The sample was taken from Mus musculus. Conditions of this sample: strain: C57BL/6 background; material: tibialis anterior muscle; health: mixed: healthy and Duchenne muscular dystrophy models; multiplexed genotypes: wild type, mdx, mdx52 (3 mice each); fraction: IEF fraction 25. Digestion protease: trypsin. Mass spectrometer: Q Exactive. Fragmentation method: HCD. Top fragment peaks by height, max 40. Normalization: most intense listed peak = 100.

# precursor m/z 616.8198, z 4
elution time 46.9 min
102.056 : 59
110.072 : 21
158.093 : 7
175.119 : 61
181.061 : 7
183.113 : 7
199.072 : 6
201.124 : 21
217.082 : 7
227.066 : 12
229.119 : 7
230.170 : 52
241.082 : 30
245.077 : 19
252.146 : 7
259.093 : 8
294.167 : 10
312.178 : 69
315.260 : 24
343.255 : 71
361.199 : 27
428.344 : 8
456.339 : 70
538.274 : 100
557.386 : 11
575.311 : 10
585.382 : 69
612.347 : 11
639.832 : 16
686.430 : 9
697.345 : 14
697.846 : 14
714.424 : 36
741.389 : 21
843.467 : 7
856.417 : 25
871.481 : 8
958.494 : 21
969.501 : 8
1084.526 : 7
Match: (tmt)-LLEEEDLDELNIRDPEHR (99%)
Modified residues: a TMT 6/10/11-plex tag on the N-terminus
Monoisotopic mass: 2463.2444 Da
Precursor mass error: +2.3 ppm
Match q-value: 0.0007
From protein: SAM and SH3 domain-containing protein 1 (Sash1, P59808)
Position in protein: 660-677
Species: Mus musculus
Residues whose order the peaks leave open: L10-D14, P15-E16
Matched peaks: 102.056: E immonium, 110.072: H immonium, 158.093: y1-NH3, 175.119: y1, 201.124: DL-CO internal, 217.082: ED-CO internal, 227.066: ED-H2O internal, 229.119: DL internal, 230.170: whole tag, 241.082: EE-H2O internal, 245.077: ED internal, 259.093: EE internal, 294.167: y2-H2O, 312.178: y2, 315.260: a1, 343.255: b1, 428.344: a2, 456.339: b2, 538.274: y4, 557.386: a3, 575.311: y9++, 585.382: b3, 639.832: y10++, 686.430: a4, 697.345: y11++, 697.846: y11++ isotope, 714.424: b4, 843.467: b5, 958.494: b6